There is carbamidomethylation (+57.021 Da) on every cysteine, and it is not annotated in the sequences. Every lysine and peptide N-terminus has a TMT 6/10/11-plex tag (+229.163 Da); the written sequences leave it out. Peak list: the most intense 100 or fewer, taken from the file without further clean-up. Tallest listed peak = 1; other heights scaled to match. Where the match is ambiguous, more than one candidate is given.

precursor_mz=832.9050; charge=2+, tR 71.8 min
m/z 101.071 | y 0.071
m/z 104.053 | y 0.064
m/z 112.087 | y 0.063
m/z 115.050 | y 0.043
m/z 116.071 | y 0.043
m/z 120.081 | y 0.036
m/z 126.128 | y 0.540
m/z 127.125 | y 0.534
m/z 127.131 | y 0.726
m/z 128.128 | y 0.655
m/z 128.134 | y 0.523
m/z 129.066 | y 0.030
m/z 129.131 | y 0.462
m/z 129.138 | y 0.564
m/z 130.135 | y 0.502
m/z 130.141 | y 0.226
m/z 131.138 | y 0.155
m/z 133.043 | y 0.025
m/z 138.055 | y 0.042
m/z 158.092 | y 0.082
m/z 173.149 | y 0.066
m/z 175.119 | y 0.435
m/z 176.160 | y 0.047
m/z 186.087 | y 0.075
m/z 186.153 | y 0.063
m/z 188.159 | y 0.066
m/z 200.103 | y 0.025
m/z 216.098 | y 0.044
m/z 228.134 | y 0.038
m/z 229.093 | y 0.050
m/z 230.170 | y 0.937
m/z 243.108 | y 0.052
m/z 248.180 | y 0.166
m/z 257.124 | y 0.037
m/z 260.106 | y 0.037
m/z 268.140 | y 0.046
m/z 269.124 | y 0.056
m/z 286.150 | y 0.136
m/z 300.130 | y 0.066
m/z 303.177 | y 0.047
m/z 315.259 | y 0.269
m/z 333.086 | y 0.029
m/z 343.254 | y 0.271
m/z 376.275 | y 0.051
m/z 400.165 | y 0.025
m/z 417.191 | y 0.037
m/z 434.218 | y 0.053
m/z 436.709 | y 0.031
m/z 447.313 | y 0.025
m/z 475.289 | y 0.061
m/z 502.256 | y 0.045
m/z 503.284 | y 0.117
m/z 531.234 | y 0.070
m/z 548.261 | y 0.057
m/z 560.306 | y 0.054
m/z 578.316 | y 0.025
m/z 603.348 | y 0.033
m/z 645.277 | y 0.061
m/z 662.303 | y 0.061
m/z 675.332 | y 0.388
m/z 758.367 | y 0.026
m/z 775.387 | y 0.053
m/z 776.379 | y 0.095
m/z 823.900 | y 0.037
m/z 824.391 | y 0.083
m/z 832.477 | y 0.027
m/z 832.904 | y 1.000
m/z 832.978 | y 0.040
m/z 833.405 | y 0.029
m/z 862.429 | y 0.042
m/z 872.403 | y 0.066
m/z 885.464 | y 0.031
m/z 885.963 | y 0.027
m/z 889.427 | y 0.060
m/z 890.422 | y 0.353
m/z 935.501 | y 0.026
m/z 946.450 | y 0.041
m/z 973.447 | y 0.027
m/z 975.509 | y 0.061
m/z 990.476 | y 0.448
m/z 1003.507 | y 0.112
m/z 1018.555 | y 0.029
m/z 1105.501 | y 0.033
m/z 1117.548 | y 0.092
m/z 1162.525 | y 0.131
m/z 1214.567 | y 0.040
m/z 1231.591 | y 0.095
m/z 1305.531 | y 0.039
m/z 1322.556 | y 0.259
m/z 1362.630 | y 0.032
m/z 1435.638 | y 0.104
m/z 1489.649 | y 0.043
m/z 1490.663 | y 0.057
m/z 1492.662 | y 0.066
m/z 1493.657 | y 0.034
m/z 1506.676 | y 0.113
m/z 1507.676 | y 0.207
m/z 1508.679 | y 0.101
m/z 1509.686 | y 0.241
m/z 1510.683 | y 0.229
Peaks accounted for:
y1 +R 175.12
y2 +Q 303.18
y3 +M 434.22
y4 +N 548.26
y5 +N 662.30
y6 +L 775.39
y7 +N 889.43
y8 +T 990.48
y9 +D 1105.50
y10 +G 1162.53
y11 +C 1322.56
b1 +L 343.25
b2 +C 503.28
b3 +G 560.31
b4 +D 675.33
b5 +T 776.38
b6 +N 890.42
b7 +L 1003.51
b8 +N 1117.55
b9 +N 1231.59
b10 +M 1362.63
y1-NH3 158.09
y2-NH3 286.15
y3-NH3 417.19
y4-NH3 531.23
y5-NH3 645.28
y7-NH3++ 436.71
y8-NH3 973.45
y11-NH3 1305.53
b5-H2O 758.37
b9-NH3 1214.57
a1 315.26
a2 475.29
a6 862.43
a7 975.51
prec-H2O++ 823.90
prec-NH3++ 824.39
prec++ 832.90
TN internal 216.10
NL internal 228.13
NN internal 229.09
MQ internal 260.11
CGD internal 333.09
imm Q 101.07
imm M 104.05
imm R-NH3 112.09
imm C(cam) 133.04
tag ion 230.17
tag reporter 126.13
tag reporter 127.13
tag reporter 127.13
tag reporter 128.13
tag reporter 128.13
tag reporter 129.13
tag reporter 129.14
tag reporter 130.14
tag reporter 130.14
tag reporter 131.14
prec++ 13C 833.41
Peptide matches: {"LCGDTNLNNMQR": 0.99}
Formula: C63[13C]4H114N21[15N]O23S2; Theoretical neutral mass: 1663.7973 Da; Mass error: -1.1 ppm; Matched intensity: 81%; From protein: Importin-5 (Ipo5, Q8BKC5); Location: 265-276; Order not shown by the fragments: none

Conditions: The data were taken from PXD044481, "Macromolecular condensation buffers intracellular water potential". Material from Mus musculus was analysed. Experimental condition: material: primary lung fibroblasts; tmt channels: control, hypoosmotic, hyperosmotic, low temperature, high temperature (duplicates) mixed in one run. Digestion protease: trypsin. The measurements used Q Exactive as the mass spectrometer and HCD for fragmentation.